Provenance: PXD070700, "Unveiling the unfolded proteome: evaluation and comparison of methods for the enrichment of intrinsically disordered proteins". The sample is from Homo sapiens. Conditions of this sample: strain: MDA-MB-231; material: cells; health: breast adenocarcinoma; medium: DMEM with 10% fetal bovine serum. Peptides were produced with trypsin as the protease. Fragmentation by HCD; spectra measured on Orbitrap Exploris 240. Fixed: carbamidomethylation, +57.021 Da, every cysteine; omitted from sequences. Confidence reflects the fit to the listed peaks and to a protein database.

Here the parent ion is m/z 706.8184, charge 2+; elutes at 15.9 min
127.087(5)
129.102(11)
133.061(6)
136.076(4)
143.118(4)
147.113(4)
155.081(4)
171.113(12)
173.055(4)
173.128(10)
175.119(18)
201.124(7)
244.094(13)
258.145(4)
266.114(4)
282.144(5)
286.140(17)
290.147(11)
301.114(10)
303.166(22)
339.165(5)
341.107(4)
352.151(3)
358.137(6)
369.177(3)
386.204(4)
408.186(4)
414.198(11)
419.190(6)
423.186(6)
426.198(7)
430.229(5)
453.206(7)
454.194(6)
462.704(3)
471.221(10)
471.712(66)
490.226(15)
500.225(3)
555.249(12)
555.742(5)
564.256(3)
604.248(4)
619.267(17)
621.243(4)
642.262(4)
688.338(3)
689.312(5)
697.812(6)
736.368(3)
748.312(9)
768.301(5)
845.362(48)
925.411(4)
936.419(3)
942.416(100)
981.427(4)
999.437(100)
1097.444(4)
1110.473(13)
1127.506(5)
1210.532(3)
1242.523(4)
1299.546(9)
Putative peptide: LGDQGPPEEAEDR
Chance of being right: 0.99
Monoisotopic mass: 1411.6216 Da
Mass error: +0.5 ppm
Organism: Homo sapiens
Precursor neutral mass: 1411.622 Da
Order not shown by the fragments: none
Marked peaks: 127.087 GP-CO internal | 143.118 a2 | 155.081 GP internal | 171.113 b2 | 173.055 GD internal | 175.119 y1 | 244.094 DQ internal | 258.145 a3 | 286.140 b3 | 290.147 y2 | 301.114 GDQ internal | 358.137 GDQG internal | 386.204 a4 | 414.198 b4 | 419.190 y3 | 423.186 y7++ | 453.206 b5-H2O | 454.194 b5-NH3 | 462.704 y8-H2O++ | 471.221 b5 | 471.712 y8++ | 490.226 y4 | 500.225 y9++ | 555.249 y10-H2O++ | 555.742 y10-NH3++ | 564.256 y10++ | 619.267 y5 | 697.812 precursor-H2O++ | 748.312 y6 | 845.362 y7 | 942.416 y8 | 981.427 y9-H2O | 999.437 y9 | 1110.473 y10-NH3 | 1127.506 y10 | 1242.523 y11 | 1299.546 y12